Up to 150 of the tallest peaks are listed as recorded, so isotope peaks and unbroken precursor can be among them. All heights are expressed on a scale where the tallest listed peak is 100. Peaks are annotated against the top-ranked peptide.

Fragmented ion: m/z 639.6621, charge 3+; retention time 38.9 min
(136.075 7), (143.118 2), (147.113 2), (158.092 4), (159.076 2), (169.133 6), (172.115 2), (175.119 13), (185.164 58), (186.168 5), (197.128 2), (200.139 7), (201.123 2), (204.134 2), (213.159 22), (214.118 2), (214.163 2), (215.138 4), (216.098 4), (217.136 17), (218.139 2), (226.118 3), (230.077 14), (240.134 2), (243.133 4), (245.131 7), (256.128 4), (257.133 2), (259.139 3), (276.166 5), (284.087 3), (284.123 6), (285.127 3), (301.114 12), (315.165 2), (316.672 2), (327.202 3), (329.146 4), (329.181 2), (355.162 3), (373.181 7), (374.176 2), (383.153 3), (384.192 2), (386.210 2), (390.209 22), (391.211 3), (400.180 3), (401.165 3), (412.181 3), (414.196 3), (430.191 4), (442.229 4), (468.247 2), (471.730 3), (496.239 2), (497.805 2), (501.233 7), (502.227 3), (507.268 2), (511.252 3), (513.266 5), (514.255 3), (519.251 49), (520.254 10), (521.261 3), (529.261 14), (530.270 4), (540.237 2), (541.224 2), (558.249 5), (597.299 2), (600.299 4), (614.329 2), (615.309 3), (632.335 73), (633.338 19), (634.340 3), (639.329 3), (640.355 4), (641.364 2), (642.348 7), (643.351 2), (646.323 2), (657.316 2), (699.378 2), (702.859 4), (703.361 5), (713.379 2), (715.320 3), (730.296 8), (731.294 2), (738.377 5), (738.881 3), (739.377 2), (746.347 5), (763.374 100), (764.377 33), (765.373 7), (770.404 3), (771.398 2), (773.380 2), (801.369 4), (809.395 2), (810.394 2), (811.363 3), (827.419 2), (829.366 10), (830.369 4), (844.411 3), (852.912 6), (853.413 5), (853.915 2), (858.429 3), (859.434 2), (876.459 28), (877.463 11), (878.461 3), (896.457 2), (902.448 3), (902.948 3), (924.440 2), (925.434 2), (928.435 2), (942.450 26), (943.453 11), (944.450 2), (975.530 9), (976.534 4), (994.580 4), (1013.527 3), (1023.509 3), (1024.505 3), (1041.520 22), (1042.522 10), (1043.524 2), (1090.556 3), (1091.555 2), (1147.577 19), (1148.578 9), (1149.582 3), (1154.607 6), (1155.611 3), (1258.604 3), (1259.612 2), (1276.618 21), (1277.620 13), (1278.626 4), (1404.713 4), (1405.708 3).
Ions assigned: y1 +R 175.12, y2 +T 276.17, y3 +N 390.21, y4 +E 519.25, y5 +L 632.34, y5++ 316.67, y6 +M 763.37, y7 +I 876.46, y8 +V 975.53, y9 +D 1090.56, y10 +G 1147.58, y11 +E 1276.62, y12 +K 1404.71, y12++ 702.86, y13++ +A 738.38, y15++ +ND 852.91, y16++ +V 902.45, b2 +IV 213.16, b3 +N 327.20, b4 +D 442.23, b5 +A 513.27, b7 +KE 770.40, b8 +G 827.42, b9 +D 942.45, b9++ 471.73, b10 +V 1041.52, b11 +I 1154.61, y1-NH3 158.09, y2-NH3 259.14, y3-NH3 373.18, y4-NH3 502.23, y5-H2O 614.33, y5-NH3 615.31, y6-NH3 746.35, y11-H2O 1258.60, b5-NH3 496.24, b9-H2O 924.44, b10-H2O 1023.51, a2 185.16, a10 1013.53, internal AK 200.14, internal VN 214.12, internal LE-CO 215.14, internal NT 216.10, internal IM-CO 217.14, internal ND 230.08, internal LE 243.13, internal IM 245.13, internal NDA 301.11, internal DAK 315.17, internal VND 329.15, internal AKE 329.18, internal MLE 374.18, internal VNDA 400.18, internal EGDV 401.17, internal KEGD 430.19, a2 iso1 186.17, b2 iso1 214.16, internal IM-CO iso1 218.14, y3 iso1 391.21, y4 iso1 520.25, y4 iso2 521.26, y5 iso1 633.34, y5 iso2 634.34, y12++ iso1 703.36, y13++ iso1 738.88, y13++ iso2 739.38, y6 iso1 764.38, y6 iso2 765.37, y15++ iso1 853.41, y15++ iso2 853.92, y7 iso1 877.46, y7 iso2 878.46, y16++ iso1 902.95, b9 iso1 943.45, b9 iso2 944.45, y8 iso1 976.53, b10-H2O iso1 1024.51, b10 iso1 1042.52, b10 iso2 1043.52, y9 iso1 1091.56, y10 iso1 1148.58, y10 iso2 1149.58, b11 iso1 1155.61, y11-H2O iso1 1259.61, y11 iso1 1277.62, y11 iso2 1278.63, y12 iso1 1405.71
Sequence: IVNDAKEGDVIMLENTR, probability 0.99
Chemical formula: C80H137N23O29S; Calculated monoisotopic mass: 1915.9673 Da; Intensity explained: 80%; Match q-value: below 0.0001; Source protein: Phosphoglycerate kinase (PGK1, Q9M7P7); Species: Phaeodactylum tricornutum

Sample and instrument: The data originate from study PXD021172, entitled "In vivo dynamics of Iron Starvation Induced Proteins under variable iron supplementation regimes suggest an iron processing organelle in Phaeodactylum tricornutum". Taxon: Phaeodactylum tricornutum. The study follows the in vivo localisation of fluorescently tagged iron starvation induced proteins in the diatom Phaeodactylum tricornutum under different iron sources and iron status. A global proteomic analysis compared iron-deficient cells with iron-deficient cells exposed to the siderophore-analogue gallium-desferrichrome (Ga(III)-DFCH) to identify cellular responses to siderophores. Conditions of this sample: material: cells. Proteolytic enzyme: trypsin. These spectra were measured on Q Exactive Plus.